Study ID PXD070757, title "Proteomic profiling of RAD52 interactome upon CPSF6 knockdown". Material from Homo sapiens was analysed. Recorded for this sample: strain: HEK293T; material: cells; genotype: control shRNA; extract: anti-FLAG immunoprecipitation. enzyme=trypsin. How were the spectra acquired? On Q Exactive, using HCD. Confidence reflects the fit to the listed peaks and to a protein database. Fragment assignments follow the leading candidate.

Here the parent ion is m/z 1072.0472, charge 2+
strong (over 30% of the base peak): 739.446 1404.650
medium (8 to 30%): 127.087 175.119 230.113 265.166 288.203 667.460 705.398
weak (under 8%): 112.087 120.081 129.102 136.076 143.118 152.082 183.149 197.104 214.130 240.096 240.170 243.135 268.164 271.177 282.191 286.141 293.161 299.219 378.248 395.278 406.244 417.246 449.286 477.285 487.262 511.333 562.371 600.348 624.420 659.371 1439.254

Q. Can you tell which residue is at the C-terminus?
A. R, arginine.

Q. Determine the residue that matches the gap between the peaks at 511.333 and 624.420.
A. The step is 113.087; leucine or isoleucine (L/I) has residue mass 113.084 and matches it.

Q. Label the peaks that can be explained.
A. y1 (175.12), y2 (288.20), y3 (417.25), y5 (659.37), y11 (1404.65), b1 (214.13), b4 (511.33), b5 (624.42), b6 (739.45), y2-NH3 (271.18), a2 (299.22), int. EI (243.14), imm R-NH3 (112.09)

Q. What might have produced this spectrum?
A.
1) (+57.02)-RLLALDPMMEQEIEEIR | probable

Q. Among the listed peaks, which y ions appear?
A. y1, y2, y3, y5 and y11.

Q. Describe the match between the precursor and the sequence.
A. The mass error is -0.7 ppm, as the calculated m/z is 1072.0479.

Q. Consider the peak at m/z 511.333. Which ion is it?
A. The annotation at m/z 511.333 is b4, which stands for the first 4 residues (RLLA), charge 1+.

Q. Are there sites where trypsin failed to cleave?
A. Count: 1. Location: after R1.